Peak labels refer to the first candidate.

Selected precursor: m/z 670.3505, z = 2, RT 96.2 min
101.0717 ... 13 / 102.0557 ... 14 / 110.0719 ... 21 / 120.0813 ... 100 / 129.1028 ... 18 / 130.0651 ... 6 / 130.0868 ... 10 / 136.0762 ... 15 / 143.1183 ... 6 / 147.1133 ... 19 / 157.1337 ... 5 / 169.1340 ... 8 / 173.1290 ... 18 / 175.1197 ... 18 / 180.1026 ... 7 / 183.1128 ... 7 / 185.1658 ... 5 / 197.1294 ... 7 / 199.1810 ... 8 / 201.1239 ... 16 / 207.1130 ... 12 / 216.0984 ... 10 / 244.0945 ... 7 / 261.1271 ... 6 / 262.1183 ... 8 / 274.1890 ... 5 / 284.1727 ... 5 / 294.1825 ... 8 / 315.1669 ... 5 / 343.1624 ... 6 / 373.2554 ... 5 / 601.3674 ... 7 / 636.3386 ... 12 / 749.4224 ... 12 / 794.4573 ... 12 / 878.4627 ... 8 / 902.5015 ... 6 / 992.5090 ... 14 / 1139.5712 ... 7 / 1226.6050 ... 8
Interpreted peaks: 147.1133 = y1 +K, 294.1825 = y2 +F, 636.3386 = y5 +NDL, 749.4224 = y6 +L, 878.4627 = y7 +E, 992.5090 = y8 +N, 1139.5712 = y9 +F, 1226.6050 = y10 +S, 201.1239 = b2 +IS, 129.1028 = y1-H2O, 130.0868 = y1-NH3, 183.1128 = b2-H2O, 173.1290 = a2, 216.0984 = internal NE-CO, 244.0945 = internal NE, 262.1183 = internal FN, 343.1624 = internal LND, 102.0557 = imm(E), 120.0813 = imm(F)
Proposed peptide: ISFNELNDLFK
Posterior probability: 99%
Formula: C62H94N14O19; Precursor mass error: +3.3 ppm; Bonds covered: 8 of 10; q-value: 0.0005; Protein match: Plastin-2 (LCP1, P13796); Residues: 29-39; Neutral mass: 1338.686 Da; Stretches of unproven order: N7-L9

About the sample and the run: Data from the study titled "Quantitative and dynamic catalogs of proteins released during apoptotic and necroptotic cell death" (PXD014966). Material from Homo sapiens was analysed. Sample conditions: treatment: vehicle (DMSO); time: 7 h; method: label-free. The digesting enzyme was trypsin. Fragmentation technique: HCD.